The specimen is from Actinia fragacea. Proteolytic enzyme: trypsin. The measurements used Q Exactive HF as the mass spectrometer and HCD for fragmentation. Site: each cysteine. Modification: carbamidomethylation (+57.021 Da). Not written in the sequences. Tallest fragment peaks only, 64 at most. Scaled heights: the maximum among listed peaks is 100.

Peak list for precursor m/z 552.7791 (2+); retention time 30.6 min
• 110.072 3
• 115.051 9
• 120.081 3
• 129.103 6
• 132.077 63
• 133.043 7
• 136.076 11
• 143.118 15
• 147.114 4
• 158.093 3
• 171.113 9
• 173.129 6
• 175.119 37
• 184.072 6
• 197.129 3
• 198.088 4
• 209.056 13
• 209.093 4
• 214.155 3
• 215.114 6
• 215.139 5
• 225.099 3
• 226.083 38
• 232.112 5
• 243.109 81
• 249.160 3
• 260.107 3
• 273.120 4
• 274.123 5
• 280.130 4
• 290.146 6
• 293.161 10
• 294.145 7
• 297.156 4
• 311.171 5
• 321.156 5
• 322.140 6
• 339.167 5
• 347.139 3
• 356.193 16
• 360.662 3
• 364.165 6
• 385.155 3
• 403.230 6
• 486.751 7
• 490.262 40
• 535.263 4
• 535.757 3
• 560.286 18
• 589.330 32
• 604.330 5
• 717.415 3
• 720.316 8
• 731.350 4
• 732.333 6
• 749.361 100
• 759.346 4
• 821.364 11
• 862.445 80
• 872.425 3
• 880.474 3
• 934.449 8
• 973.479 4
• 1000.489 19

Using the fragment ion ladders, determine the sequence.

Precursor record: m/z 552.7791 | charge 2+ | neutral mass 1103.544 Da.

y-ion series, C-terminus onward, starting at 19.018 (water plus a proton):
y1 175.119: +156.101 = R
y2 290.146: +115.027 = D
y3 403.230: +113.084 = L/I
y4 490.262: +87.032 = S
y5 589.330: +99.068 = V
y6 749.361: +160.031 = C(+57.02)
y7 862.445: +113.084 = L/I
From the last y ion to the whole peptide (MH+): 242.11 = perhaps N + Q (order unknown)

From the N-terminus, the b series, with one proton (1.007) as its origin:
b2 243.109: +242.102 = perhaps N + Q (order unknown)
b3 356.193: +113.084 = L/I

Partial sequence: [242.102]LCVSLDR. L stands for leucine or isoleucine, which have the same mass.

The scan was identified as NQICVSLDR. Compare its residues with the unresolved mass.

NQ accounts for the 242.102 gap (calc. 242.102).
Its calculated mass is 1103.539 Da, and the precursor gives 1103.544.

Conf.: 99%
Ions assigned:
immonium C(cam): 133.043
y1-NH3: 158.093
y1: 175.119
a2: 215.114
b2-H2O: 225.099
b2-NH3: 226.083
int CV-CO: 232.112
b2: 243.109
int CV: 260.107
y2-NH3: 273.120
int IC: 274.123
y2: 290.146
b3-NH3: 339.167
int CVS: 347.139
b3: 356.193
y3: 403.230
y8-H2O++: 486.751
y4: 490.262
y5: 589.330
y6-H2O: 731.350
y6-NH3: 732.333
y6: 749.361
y7: 862.445
y8-NH3: 973.479